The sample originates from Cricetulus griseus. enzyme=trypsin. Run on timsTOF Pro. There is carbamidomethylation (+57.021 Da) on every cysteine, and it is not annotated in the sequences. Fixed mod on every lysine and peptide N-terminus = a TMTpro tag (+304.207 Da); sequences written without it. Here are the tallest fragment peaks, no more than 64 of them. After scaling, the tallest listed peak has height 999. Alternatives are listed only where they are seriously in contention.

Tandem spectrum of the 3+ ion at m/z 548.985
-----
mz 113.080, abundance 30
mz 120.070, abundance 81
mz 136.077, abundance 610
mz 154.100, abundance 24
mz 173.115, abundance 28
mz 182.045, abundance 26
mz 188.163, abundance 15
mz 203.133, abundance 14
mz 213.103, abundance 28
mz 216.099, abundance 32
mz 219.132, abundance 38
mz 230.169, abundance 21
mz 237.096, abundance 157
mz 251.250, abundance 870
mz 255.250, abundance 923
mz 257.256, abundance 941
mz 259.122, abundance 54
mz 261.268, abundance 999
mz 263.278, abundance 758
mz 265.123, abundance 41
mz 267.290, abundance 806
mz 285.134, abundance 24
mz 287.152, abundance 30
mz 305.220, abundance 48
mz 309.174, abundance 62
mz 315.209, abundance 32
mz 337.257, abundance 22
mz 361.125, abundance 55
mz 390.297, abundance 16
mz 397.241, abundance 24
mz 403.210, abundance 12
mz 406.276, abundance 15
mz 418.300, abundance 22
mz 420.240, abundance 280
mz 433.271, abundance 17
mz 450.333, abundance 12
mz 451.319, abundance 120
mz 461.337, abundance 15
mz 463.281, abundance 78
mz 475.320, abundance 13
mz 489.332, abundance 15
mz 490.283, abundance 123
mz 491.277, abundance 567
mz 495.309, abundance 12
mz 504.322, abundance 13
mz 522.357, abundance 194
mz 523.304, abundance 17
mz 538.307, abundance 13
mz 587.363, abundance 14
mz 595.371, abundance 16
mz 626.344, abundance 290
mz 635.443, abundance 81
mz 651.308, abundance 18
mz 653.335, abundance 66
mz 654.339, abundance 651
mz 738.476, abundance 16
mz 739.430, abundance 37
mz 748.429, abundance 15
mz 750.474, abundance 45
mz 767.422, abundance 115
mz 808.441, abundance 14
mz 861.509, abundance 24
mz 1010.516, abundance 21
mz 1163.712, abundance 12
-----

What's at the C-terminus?
The residue is lysine (K).

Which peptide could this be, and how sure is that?
DAYLQDLAK (very strong)

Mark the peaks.
136.08 is Imm-Y | 420.24 is b1+ | 451.32 is y1+ | 463.28 is a2+ | 491.28 is b2+ | 522.36 is y2+ | 626.34 is a3+ | 635.44 is y3+ | 654.34 is b3+ | 739.43 is a4+ | 750.47 is y4+ | 767.42 is b4+ | 861.51 is y5-NH3+ | 1010.52 is b6+

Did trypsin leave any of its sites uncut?
None.

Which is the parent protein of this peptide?
Surfeit locus protein 6 (Surf6, A0A9J7GA44), residues 8 to 16; the same sequence is also encoded elsewhere (other genes: 2).

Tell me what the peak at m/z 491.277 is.
mz=491.277; ion=b2+; description=the first 2 residues (DA), charge 1+

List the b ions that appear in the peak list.
b1, b2, b3, b4 and b6.